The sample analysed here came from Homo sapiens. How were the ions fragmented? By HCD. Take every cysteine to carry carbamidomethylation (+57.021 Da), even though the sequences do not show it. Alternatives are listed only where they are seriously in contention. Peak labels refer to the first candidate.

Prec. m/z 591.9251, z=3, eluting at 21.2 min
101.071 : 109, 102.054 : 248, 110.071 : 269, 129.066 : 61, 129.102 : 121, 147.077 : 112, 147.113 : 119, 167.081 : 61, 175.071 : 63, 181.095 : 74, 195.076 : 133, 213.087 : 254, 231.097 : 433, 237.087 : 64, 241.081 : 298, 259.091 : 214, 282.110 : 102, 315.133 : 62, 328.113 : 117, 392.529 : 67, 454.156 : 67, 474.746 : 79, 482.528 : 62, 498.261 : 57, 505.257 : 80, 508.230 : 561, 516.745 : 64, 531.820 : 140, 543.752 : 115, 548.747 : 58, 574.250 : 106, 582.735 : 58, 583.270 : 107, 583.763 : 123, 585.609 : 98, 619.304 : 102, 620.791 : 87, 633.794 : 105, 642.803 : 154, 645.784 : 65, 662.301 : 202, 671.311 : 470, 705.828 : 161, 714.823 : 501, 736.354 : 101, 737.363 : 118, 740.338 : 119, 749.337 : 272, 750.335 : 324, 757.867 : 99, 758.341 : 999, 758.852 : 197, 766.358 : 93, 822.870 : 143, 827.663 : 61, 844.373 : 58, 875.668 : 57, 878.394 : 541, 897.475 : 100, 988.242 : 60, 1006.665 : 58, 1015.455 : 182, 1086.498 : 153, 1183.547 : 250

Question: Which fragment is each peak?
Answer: 101.071 imm(Q) | 102.054 a(1)+ | 110.071 imm(H) | 147.077 int(SS-CO) | 175.071 int(SS) | 231.097 a(2)+ | 241.081 b(2)-H2O+ | 259.091 b(2)+ | 328.113 b(3)-H2O+ | 505.257 y(4)+ | 508.230 y(8)++ | 543.752 y(9)++ | 583.763 y(10)-NH3++ | 619.304 y(5)+ | 633.794 y(11)-H2O++ | 642.803 y(11)++ | 662.301 y(12)-H2O++ | 671.311 y(12)++ | 705.828 y(13)-H2O++ | 714.823 y(13)++ | 749.337 y(14)-H2O++ | 750.335 y(6)+ | 758.341 y(14)++ | 822.870 y(15)++ | 878.394 y(7)+ | 1015.455 y(8)+ | 1086.498 y(9)+ | 1183.547 y(10)+

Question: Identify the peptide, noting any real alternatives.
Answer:
1. EESSGTPAHQMNLRGC [99%]

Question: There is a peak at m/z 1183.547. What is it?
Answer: Ion: y(10)+. m/z: 1183.547. Corresponds to the last 10 residues (PAHQMNLRGC), charge 1+.

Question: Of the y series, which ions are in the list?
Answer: y4, y5, y6, y7, y8, y9, y10, y11, y12, y13, y14 and y15.

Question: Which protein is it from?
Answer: Fermitin family homolog 2 (FERMT2, Q96AC1), residues 411 to 426.